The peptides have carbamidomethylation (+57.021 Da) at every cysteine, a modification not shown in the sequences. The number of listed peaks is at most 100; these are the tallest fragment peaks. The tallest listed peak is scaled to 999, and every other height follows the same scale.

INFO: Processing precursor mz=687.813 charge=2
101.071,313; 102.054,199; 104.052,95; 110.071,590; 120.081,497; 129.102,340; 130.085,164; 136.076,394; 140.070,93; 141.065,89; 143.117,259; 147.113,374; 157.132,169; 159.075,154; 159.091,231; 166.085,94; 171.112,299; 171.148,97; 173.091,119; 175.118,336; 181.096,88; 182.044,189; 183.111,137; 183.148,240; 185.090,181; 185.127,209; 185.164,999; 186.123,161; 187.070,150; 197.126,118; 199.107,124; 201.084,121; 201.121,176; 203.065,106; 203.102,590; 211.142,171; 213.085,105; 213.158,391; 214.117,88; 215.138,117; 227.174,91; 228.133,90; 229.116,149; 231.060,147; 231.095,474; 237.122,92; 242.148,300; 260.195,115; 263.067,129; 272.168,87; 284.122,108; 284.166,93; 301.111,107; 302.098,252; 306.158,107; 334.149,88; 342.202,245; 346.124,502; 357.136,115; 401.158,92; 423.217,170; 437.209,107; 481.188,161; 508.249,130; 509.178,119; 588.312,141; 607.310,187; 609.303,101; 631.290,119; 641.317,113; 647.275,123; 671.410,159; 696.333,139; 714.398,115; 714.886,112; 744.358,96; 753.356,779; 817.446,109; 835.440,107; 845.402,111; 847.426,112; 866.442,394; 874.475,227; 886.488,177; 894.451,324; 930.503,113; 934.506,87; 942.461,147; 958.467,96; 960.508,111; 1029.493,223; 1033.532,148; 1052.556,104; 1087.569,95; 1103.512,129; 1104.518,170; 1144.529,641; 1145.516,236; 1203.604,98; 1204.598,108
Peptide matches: {"TEDYIGSWFEK": "99%"}
Mods: none; Calculated mass: 1373.6139 Da; Bond coverage: 8 of 10; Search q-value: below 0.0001; Order not shown by the fragments: T1-E2, F9-E10
Marked peaks:
753.36  y6
1144.53  y9
203.10  a2
346.12  b3
120.08  imm. F
231.10  b2
136.08  imm. Y
866.44  y7
147.11  y1
129.10  y1-H2O
159.09  imm. W
1029.49  y8
102.05  imm. E
423.22  y3
130.09  y1-NH3
696.33  y5
509.18  b4
213.09  b2-H2O
609.30  y4

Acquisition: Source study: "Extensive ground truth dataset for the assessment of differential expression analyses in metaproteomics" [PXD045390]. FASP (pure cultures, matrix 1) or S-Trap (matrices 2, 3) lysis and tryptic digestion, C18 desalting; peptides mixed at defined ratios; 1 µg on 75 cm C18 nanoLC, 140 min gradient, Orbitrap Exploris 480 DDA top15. Peptides were generated by digestion with trypsin. Note that the data were acquired on Orbitrap Exploris 480 with HCD fragmentation.